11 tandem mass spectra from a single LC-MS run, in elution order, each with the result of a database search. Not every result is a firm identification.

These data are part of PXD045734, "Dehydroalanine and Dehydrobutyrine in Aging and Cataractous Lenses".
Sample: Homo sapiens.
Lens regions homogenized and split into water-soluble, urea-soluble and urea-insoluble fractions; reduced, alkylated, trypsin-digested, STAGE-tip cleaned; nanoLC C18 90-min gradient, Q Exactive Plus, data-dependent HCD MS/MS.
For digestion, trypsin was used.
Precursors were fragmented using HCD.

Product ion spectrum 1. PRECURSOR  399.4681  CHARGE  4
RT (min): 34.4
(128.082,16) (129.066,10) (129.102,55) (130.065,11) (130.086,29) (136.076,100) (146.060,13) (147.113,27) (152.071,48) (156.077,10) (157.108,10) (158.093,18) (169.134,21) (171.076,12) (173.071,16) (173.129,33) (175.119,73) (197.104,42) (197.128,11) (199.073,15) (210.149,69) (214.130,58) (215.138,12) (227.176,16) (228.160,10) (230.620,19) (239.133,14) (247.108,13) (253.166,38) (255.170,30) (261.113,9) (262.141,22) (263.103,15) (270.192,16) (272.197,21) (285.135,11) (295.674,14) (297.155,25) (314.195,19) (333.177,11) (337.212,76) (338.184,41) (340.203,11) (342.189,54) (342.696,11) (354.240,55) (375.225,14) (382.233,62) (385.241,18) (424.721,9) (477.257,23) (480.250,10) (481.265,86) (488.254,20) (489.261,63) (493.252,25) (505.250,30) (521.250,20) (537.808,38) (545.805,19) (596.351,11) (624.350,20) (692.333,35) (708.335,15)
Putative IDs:
1) GRQYLLRP[Oxidation]QEYR, 0.60
Assignments:
y1	175.119
y2	338.184
y5	708.335
y7^2+	489.261
y8^2+	545.805
b2	214.130
b3	342.189
b4	505.250
y1-18	157.108
y1-17	158.093
b2-17	197.104
a3	314.195
a4	477.257
imm Y	136.076

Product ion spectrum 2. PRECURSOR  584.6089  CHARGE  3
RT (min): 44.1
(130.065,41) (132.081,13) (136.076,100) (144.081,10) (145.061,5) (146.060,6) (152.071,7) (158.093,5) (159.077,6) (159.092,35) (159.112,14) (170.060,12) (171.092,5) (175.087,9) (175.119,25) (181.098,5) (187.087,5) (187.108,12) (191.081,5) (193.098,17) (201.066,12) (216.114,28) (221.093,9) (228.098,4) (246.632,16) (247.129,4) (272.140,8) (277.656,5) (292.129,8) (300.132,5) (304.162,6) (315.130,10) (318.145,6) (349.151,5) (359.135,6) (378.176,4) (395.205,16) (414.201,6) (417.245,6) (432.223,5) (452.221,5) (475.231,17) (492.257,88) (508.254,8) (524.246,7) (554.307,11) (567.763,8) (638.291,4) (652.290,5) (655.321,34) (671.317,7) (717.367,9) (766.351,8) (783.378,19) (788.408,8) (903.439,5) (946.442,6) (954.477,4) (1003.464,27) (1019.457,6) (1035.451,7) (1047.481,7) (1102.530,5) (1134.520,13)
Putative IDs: no reliable match

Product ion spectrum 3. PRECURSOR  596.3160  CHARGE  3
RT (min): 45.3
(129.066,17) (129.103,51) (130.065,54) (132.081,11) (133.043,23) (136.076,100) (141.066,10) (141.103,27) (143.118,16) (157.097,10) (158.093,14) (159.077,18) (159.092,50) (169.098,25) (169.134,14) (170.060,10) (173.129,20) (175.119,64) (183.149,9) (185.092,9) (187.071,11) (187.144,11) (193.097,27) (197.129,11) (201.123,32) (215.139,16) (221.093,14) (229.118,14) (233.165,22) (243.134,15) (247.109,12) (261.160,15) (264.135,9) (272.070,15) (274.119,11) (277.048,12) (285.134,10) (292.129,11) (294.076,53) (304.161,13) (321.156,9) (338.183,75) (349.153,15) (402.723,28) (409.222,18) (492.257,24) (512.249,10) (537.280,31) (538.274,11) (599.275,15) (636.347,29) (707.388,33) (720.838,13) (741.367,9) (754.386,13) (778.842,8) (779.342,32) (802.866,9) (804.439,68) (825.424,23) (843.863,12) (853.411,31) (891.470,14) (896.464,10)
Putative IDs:
1) KPID[Carbamidomethyl]WGAASPAVQSFR, 0.50
2) [Carbamidomethyl]-KPIDWGAASPAVQSFR, 0.10
3) K[Carbamidomethyl]PIDWGAASPAVQSFR, 0.10
The peaks do not settle the modification site.
Assignments (best match):
y1	175.119
y3	409.222
y4	537.280
y5	636.347
y6	707.388
y7	804.439
y7^2+	402.723
y8	891.470
b6	754.386
b7	825.424
b8	896.464
b9^2+	492.257
y1-17	158.093
imm W	159.092

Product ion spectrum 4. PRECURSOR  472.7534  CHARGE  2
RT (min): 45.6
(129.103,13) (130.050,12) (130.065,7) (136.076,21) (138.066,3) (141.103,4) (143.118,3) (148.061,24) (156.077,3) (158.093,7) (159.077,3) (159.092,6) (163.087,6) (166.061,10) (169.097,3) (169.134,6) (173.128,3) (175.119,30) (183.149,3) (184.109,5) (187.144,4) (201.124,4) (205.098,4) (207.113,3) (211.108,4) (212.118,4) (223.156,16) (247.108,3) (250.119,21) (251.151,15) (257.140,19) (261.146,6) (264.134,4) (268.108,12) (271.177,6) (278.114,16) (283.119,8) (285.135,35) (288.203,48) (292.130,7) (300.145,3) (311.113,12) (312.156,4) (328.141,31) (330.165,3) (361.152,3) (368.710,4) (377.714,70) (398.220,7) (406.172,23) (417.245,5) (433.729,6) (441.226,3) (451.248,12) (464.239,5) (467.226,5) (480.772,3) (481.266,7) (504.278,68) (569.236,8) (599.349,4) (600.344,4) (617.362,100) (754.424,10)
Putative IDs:
1) [Carbamyl]-FHLSEIR, 0.90
Assignments:
y1	175.119
y2	288.203
y3	417.245
y4	504.278
y5	617.362
y6	754.424
y6^2+	377.714
b2	328.141
b3	441.226
y1-17	158.093
y2-17	271.177
y5-18	599.349
y6-18^2+	368.710
a1	163.087
a2	300.145
prec-17^2+	464.239
int LS-28	173.128
int LS	201.124
int HL-28	223.156
int HL	251.151
int LSE-18	312.156
int LSE	330.165
int HLSE	467.226

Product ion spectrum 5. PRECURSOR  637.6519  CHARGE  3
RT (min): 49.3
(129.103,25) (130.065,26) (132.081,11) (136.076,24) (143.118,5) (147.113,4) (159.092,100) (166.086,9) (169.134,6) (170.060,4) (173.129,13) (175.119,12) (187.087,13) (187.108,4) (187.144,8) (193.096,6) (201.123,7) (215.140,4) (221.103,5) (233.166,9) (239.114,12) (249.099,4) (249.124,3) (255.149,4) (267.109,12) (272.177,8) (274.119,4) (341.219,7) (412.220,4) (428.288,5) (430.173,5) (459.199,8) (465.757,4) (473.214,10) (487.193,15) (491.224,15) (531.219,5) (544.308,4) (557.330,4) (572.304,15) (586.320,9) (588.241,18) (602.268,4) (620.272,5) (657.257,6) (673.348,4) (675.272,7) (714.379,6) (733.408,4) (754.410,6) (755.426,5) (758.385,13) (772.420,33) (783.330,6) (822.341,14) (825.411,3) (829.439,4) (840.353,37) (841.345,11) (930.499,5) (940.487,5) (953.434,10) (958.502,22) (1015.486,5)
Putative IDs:
1) SLKVESGAWIGYEHTSF, 0.99
Assignments:
y1	166.086
y4	491.224
y5	620.272
y6	783.330
y7	840.353
y8	953.434
b2	201.123
b4	428.288
b5	557.330
b8	772.420
b9	958.502
y4-18	473.214
y7-18	822.341
b8-18	754.410
b9-18	940.487
a2	173.129
a9	930.499
int HT-18	221.103
int HT	239.114
int EH-18	249.099
int EH	267.109
int YEH	430.173
int GYEH	487.193
int YEHT	531.219
imm Y	136.076
imm W	159.092

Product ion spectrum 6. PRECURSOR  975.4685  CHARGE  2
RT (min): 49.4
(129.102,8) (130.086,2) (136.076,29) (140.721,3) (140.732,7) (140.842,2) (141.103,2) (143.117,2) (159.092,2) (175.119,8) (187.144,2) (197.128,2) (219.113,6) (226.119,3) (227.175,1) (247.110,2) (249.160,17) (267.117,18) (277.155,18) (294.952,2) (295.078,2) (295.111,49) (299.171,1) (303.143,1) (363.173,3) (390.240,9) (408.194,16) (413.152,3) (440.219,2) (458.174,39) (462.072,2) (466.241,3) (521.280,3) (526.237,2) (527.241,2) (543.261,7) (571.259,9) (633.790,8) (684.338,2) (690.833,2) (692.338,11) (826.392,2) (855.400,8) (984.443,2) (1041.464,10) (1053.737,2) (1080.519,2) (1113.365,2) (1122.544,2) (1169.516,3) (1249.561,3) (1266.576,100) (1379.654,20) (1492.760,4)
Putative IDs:
1) YMYILPQGEYPEYQR, 0.99
Assignments:
y1	175.119
y3	466.241
y5	692.338
y6	855.400
y7	984.443
y8	1041.464
y9	1169.516
y10	1266.576
y10^2+	633.790
y11	1379.654
b2	295.111
b3	458.174
b4	571.259
b5	684.338
a2	267.117
a4	543.261
int PQ	226.119
int IL	227.175
int YI-28	249.160
int YI	277.155
int YIL	390.240
int MYI	408.194
int MYIL	521.280
imm Y	136.076

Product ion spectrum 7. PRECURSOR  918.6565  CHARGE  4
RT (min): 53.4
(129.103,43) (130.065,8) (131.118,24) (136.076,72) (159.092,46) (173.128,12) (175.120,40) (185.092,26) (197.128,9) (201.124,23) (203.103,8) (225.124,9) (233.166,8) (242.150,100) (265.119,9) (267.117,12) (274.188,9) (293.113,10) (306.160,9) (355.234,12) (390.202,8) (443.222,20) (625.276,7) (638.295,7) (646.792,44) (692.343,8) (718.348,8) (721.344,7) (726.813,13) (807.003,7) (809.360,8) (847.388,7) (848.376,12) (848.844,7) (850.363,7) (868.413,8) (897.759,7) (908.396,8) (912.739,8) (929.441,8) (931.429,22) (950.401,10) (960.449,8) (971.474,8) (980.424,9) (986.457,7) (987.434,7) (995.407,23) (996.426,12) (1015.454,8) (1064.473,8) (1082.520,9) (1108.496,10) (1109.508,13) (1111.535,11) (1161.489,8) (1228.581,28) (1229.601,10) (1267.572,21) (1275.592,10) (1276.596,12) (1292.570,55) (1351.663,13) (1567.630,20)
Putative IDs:
1) IQIFEKGDFSGQMYETTEDC[Carbamidomethyl]PSIM[Oxidation]EQ[Deamidated]FHMR, 0.60
Assignments:
y1	175.120
y2	306.160
y3	443.222
y6	848.376
y7	995.407
y8	1108.496
y10	1292.570
y10^2+	646.792
y11^2+	726.813
y12	1567.630
y13^2+	848.844
b2	242.150
b3	355.234
y10-64	1228.581
b2-17	225.124
int SI-28	173.128
int PS	185.092
int SI	201.124
int TT	203.103
int YE-28	265.119
int YE	293.113
int IFE	390.202
imm Y	136.076
y8 M+1	1109.508

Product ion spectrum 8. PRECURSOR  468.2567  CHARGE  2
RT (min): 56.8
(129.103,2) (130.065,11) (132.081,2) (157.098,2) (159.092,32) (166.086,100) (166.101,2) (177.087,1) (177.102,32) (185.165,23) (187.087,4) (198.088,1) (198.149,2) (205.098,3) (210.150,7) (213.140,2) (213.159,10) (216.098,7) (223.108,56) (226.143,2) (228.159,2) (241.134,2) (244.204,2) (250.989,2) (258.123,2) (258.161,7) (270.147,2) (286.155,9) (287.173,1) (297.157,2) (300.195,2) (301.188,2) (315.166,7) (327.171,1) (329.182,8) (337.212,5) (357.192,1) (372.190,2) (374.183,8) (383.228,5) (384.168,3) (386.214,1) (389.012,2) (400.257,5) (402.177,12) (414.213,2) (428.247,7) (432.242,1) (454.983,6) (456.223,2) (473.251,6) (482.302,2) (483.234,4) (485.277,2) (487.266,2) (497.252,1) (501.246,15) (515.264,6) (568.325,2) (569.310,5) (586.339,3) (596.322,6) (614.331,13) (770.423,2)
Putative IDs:
1) VLSGAWVGF, 0.98
Assignments:
y1	166.086
y2	223.108
b2	213.159
b3	300.195
b5	428.247
b6	614.331
b8	770.423
y2-18	205.098
b6-18	596.322
a2	185.165
a5	400.257
a6	586.339
int VG-28	129.103
int VG	157.098
int SGA-18	198.088
int SGA	216.098
int AW	258.123
int WV-28	258.161
int WV	286.155
int LSGA	329.182
int AWV	357.192
int SGAW	402.177
int GAWV	414.213
imm W	159.092

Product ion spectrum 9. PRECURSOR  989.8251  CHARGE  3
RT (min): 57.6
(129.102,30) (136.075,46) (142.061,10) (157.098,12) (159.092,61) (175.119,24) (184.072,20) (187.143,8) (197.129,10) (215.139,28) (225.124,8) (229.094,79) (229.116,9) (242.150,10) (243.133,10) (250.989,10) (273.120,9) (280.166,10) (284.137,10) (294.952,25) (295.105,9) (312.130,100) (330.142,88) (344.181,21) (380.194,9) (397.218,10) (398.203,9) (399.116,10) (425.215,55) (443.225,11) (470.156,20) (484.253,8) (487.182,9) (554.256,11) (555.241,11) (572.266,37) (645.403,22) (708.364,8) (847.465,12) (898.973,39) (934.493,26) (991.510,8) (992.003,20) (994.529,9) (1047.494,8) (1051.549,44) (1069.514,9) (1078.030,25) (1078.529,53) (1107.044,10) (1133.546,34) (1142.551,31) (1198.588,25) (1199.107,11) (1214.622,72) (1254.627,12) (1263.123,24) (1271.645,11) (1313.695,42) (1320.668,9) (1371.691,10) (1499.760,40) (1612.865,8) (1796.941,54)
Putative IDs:
1) [Carbamidomethyl]-GNTIEIQGDDAPSLWVYGFSDRVGSVK, 0.65
Assignments:
y6	645.403
y8	847.465
y9	994.529
y10	1051.549
y11	1214.622
y12	1313.695
y13	1499.760
y14	1612.865
y16	1796.941
y16^2+	898.973
y17^2+	934.493
y18^2+	992.003
y20^2+	1078.030
y22^2+	1198.588
y23^2+	1263.123
b2	229.094
b3	330.142
b4	443.225
b5	572.266
y1-18	129.102
y20-17^2+	1069.514
y21-17^2+	1133.546
b3-18	312.130
b4-18	425.215
b5-18	554.256
b5-17	555.241
int VG	157.098
int TI-28	187.143
int TI-18	197.129
int TI	215.139
int IE-18	225.124
int IQ	242.150
int IE	243.133
int TIE	344.181
int PSLW	484.253
imm Y	136.075
imm W	159.092
y20^2+ M+1	1078.529

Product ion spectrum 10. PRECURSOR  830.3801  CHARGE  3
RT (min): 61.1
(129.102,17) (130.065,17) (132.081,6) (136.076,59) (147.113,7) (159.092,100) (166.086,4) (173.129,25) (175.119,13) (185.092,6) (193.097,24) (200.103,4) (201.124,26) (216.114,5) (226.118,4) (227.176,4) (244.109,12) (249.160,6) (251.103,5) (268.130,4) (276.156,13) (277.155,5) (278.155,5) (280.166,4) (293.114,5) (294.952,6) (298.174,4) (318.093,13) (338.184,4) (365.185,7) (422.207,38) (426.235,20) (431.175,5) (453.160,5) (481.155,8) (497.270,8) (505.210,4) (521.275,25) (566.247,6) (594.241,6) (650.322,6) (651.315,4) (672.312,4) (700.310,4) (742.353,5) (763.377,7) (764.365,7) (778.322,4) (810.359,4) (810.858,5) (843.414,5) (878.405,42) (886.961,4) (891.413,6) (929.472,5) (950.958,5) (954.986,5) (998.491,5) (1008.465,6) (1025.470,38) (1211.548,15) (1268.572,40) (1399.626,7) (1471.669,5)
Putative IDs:
1) ISDDYPSLQAMGWFNNEVGSMK, 0.99
Assignments:
y1	147.113
y2	278.155
y3	365.185
y4	422.207
y5	521.275
y6	650.322
y7	764.365
y8	878.405
y9	1025.470
y10	1211.548
y11	1268.572
y12	1399.626
y12^2+	700.310
b2	201.124
b4	431.175
b5	594.241
b7	778.322
b8	891.413
y1-18	129.102
a2	173.129
a5	566.247
int PS	185.092
int QA	200.103
int GW-28	216.114
int GW	244.109
int PSL-18	280.166
int PSL	298.174
int SDD	318.093
int PSLQ	426.235
int SDDY	481.155
int PSLQA	497.270
imm Y	136.076
imm W	159.092

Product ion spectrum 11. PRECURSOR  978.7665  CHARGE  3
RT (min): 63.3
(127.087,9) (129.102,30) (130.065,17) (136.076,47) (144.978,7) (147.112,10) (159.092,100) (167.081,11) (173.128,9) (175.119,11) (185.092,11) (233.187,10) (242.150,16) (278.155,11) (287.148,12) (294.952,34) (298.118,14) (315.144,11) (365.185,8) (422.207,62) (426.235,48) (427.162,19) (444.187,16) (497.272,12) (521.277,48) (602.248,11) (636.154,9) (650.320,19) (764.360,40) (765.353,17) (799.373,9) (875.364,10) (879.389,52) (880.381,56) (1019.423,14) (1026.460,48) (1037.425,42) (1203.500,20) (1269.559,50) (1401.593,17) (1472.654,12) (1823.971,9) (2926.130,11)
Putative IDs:
1) QWEISDDYPSLQAMGWFN[Deamidated]NEVGSMK at M+1, 0.70
2) QWEISDDYPSLQ[Deamidated]AMGWFN[Deamidated]NEVGSMK, 0.10
Either deamidation, or the instrument picked a heavier isotope.
Assignments (best match):
y1	147.112
y2	278.155
y3	365.185
y4	422.207
y5	521.277
y6	650.320
y7	764.360
y8	879.389
y9	1026.460
y11	1269.559
b2	315.144
b3	444.187
b8	1037.425
y1-18	129.102
b2-17	298.118
b3-17	427.162
b8-18	1019.423
b10-18	1203.500
a2	287.148
int PS-18	167.081
int PS	185.092
int LQ	242.150
int PSLQ	426.235
int PSLQA	497.272
imm Y	136.076
imm W	159.092